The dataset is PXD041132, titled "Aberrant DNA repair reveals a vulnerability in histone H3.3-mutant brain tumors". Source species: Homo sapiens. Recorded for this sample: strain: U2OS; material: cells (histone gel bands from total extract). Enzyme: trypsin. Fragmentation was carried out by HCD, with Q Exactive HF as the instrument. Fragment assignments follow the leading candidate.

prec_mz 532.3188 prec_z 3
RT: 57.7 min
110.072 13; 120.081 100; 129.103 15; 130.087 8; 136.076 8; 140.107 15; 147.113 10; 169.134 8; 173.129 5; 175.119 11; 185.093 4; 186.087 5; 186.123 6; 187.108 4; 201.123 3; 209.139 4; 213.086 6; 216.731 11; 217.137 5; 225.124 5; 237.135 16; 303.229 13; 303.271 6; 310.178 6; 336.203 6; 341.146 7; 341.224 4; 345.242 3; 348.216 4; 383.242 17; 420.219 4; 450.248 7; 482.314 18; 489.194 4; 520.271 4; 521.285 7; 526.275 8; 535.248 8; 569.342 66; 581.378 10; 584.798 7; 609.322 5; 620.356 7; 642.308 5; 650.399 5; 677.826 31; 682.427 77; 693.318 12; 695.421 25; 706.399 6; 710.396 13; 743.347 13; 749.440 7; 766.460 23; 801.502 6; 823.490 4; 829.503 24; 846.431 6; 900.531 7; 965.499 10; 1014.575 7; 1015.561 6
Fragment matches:
120.081 Imm-F
682.427 b5
569.342 b4
695.421 y6
829.503 b6
766.460 y7
482.314 y4
383.242 y3
237.135 int VH
129.103 y1-H2O
110.072 Imm-H
147.113 y1
581.378 y5
130.087 y1-NH3
900.531 b7
1014.575 b8
450.248 int NVVH
749.440 y7-NH3
336.203 int VVH
801.502 a6
186.087 int AN
209.139 int VH-CO
348.216 y6^2
Assignment: RK(prop)LDLFANVVHVK, probability 0.90
Monoisotopic mass: 1593.9355 Da | Precursor mass error: -0.6 ppm | Cleavages seen: 8 of 12 | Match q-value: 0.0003 | Source protein: Isocitrate dehydrogenase [NAD] subunit beta, mitochondrial (IDH3B, O43837) | Residues: 134-146